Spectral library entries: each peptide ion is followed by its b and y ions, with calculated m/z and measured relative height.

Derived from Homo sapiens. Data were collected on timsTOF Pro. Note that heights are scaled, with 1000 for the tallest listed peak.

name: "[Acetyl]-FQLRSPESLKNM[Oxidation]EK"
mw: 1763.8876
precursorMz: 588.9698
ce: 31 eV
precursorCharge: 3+
mz_array: [269.121, 431.229, 450.732, 494.248, 550.790, 589.790, 665.329, 778.413, 865.445, 900.457, 987.489, 1100.573]
intensity_array: [260, 1000, 450, 401, 344, 34, 519, 244, 263, 179, 305, 313]
ion: ["y4++", "b3", "b7++", "b8++", "b9++", "y10++", "y5", "y6", "y7", "b7", "b8", "b9"]

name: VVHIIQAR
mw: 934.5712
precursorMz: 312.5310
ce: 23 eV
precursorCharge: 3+
mz_array: [336.203, 369.224, 374.215, 449.287, 487.299, 600.383, 737.442]
intensity_array: [428, 447, 258, 509, 484, 1000, 302]
ion: ["b3", "y6++", "y3", "b4", "y4", "y5", "y6"]

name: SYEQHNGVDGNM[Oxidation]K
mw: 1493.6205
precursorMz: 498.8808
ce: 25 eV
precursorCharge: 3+
mz_array: [465.213, 580.240, 622.770, 679.308, 704.302, 736.329, 816.327, 850.372]
intensity_array: [357, 1000, 881, 833, 659, 683, 333, 190]
ion: ["y4", "y5", "y11++", "y6", "y12++", "y7", "b7", "y8"]

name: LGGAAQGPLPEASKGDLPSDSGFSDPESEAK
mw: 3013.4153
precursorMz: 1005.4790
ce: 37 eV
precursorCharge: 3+
mz_array: [370.208, 434.225, 498.267, 555.289, 660.320, 726.810, 765.425, 862.379, 931.468, 976.940, 1009.447, 1012.458, 1066.469, 1452.613]
intensity_array: [475, 496, 892, 331, 446, 921, 331, 1000, 489, 647, 130, 705, 640, 144]
ion: ["b5", "y4", "b6", "b7", "y6", "y14++", "b9", "y8", "b20++", "y19++", "y9", "y20++", "y10", "y14"]

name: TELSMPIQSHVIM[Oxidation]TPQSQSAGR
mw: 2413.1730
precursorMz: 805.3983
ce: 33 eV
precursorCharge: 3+
mz_array: [231.098, 344.182, 390.210, 431.214, 562.254, 605.300, 659.307, 733.359, 830.411, 926.970, 931.459, 992.491, 1036.007, 1078.495, 1092.549, 1191.579]
intensity_array: [772, 941, 471, 676, 404, 478, 544, 441, 397, 1000, 294, 390, 706, 235, 610, 177]
ion: ["b2", "b3", "y4", "b4", "b5", "y6", "b6", "y7", "y8", "y17++", "y9", "y18++", "y19++", "y10", "y20++", "y11"]

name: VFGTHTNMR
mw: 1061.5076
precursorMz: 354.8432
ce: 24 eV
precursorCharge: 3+
mz_array: [329.658, 420.202, 521.250, 658.309, 816.378]
intensity_array: [829, 657, 1000, 609, 419]
ion: ["y5++", "y3", "y4", "y5", "y7"]

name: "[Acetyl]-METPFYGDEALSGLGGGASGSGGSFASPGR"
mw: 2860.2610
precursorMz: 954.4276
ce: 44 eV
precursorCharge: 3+
mz_array: [303.101, 329.193, 404.149, 416.225, 487.262, 501.201, 778.384, 835.406, 922.438, 979.459, 1066.491, 1194.550, 1251.571]
intensity_array: [881, 553, 803, 1000, 645, 947, 526, 697, 842, 974, 447, 763, 263]
ion: ["b2", "y3", "b3", "y4", "y5", "b4", "y8", "y9", "y10", "y11", "y12", "y14", "y15"]

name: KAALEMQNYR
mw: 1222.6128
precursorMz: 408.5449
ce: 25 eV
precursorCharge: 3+
mz_array: [338.182, 356.166, 384.261, 452.225, 513.303, 580.284, 644.344, 711.324, 840.367]
intensity_array: [813, 163, 807, 530, 1000, 765, 596, 241, 54]
ion: ["y2", "y5++", "b4", "y3", "b5", "y4", "b6", "y5", "y6"]

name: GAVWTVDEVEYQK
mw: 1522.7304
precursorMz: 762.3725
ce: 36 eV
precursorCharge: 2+
mz_array: [414.214, 438.235, 515.261, 567.277, 614.330, 666.346, 795.388, 910.415, 1009.484, 1110.531, 1296.611]
intensity_array: [987, 856, 519, 244, 381, 1000, 550, 394, 531, 312, 206]
ion: ["b4", "y3", "b5", "y4", "b6", "y5", "y6", "y7", "y8", "y9", "y10"]

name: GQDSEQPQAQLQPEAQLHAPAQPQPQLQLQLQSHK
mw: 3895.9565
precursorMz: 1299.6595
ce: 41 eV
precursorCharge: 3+
mz_array: [499.262, 612.346, 645.247, 742.300, 772.931, 870.359, 921.005, 941.396, 956.524, 1113.033, 1181.143, 1294.191, 1310.597]
intensity_array: [721, 507, 407, 350, 1000, 471, 507, 271, 557, 593, 486, 543, 664]
ion: ["y4", "y5", "b6", "b7", "y13++", "b8", "y16++", "b9", "y17++", "b21++", "y21++", "y23++", "b12"]